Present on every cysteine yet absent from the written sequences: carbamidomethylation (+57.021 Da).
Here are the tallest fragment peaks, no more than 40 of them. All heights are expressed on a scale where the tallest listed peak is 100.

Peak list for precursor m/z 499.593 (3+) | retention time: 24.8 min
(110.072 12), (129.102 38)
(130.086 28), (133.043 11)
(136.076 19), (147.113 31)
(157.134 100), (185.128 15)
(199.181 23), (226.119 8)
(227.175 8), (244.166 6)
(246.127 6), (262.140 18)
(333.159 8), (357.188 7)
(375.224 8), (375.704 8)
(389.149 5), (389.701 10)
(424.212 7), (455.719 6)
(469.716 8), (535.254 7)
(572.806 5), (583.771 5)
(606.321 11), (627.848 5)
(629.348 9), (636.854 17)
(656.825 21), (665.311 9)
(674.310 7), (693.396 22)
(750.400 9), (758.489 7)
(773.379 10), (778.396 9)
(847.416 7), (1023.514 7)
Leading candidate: AIAERHGNLCLDK, 90%
Calculated mass: 1495.7565 Da | Matched intensity: 54% | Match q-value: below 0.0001 | Source protein: UDP-N-acetylglucosamine--peptide N-acetylglucosaminyltransferase 110 kDa subunit (Ogt, Q8CGY8) | Species: Mus musculus
Fragment ions:
imm(H): 110.07
y1-H2O: 129.10
y1-NH3: 130.09
imm(C(cam)): 133.04
y1: 147.11
a2: 157.13
b2: 185.13
y2: 262.14
int AER: 357.19
y3: 375.22
int CLD: 389.15
y4: 535.25
y11 2+: 656.83

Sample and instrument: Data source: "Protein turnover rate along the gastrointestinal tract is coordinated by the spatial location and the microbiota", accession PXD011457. The sample was prepared from Mus musculus. Sample conditions: fraction: SAX fraction pH 11. Proteolysis: trypsin. The spectra were recorded with HCD fragmentation.